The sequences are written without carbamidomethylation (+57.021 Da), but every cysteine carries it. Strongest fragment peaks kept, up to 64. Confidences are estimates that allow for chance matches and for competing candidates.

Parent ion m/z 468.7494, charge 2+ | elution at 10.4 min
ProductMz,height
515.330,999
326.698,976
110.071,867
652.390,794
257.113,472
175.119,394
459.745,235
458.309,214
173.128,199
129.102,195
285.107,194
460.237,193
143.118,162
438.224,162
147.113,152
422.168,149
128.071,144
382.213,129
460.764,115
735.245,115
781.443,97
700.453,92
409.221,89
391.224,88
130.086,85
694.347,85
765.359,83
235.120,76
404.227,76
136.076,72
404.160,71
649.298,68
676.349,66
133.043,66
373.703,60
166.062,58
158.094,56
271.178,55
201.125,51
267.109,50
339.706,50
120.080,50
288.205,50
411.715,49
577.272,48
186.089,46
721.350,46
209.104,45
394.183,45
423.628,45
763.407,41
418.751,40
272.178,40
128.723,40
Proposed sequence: [Delta:H(2)C(2)]-EEHGGLIR
Probability correct: 85%
Runners-up: another sequence or form - 15%
Protein: Splicing factor U2AF 65 kDa subunit (U2AF2, P26368); Residues: 71-78; Protein's organism: Homo sapiens; Stretches of unproven order: G5-L6
Peak identities:
y5 515.330
y6++ 326.698
immonium H 110.071
y6 652.390
a2 257.113
y1 175.119
p-H2O++ 459.745
y4 458.309
b2 285.107
p-NH3++ 460.237
b3 422.168
a1 128.071
y7-H2O++ 382.213
y7 781.443
y7++ 391.224
b3-H2O 404.160
b6 649.298
y1-NH3 158.094
y2-NH3 271.178
int(EH) 267.109
y2 288.205

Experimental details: The material is from Homo sapiens. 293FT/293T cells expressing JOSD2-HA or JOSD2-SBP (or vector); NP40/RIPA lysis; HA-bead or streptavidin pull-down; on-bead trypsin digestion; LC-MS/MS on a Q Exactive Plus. Recorded for this sample: material: cell lysate affinity pull-down. The protease used was trypsin. Measured on Q Exactive Plus (HCD).